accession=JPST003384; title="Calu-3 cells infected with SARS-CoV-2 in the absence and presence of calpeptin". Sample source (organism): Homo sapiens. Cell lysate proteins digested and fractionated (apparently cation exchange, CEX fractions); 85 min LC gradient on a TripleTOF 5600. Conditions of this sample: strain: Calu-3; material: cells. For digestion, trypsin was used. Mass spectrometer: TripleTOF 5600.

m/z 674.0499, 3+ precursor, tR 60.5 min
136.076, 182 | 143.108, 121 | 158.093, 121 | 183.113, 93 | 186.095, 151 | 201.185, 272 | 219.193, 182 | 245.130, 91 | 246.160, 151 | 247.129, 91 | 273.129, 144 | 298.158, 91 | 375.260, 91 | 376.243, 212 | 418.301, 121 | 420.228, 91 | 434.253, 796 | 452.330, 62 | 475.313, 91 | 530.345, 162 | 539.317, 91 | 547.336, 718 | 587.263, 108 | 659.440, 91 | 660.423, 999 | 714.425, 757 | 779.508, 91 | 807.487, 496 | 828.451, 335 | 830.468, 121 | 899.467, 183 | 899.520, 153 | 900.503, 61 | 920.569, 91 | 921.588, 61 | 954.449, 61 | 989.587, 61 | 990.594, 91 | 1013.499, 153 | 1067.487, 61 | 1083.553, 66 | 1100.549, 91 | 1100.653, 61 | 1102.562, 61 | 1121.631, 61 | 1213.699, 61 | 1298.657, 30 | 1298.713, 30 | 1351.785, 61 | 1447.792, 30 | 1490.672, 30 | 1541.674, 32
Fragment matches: 828.451 is y7 | 434.253 is b1 | 547.336 is b2 | 660.423 is b3 | 807.487 is b4 | 920.569 is b5 | 158.093 is y1-NH3 | 989.587 is b6-H2O
Leading candidate: [iTRAQ8plex]-ELLFLSNANPSLLER - almost certain
PTMs: an iTRAQ 8-plex tag on the N-terminus | Share of listed intensity explained: 42% | Backbone bonds with an ion: 6 of 14 | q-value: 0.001 | Source protein: Small ribosomal subunit protein mS29 (DAP3, P51398) | Residues: 379-393 | Taxon: Homo sapiens | Observed mass: 2019.128 Da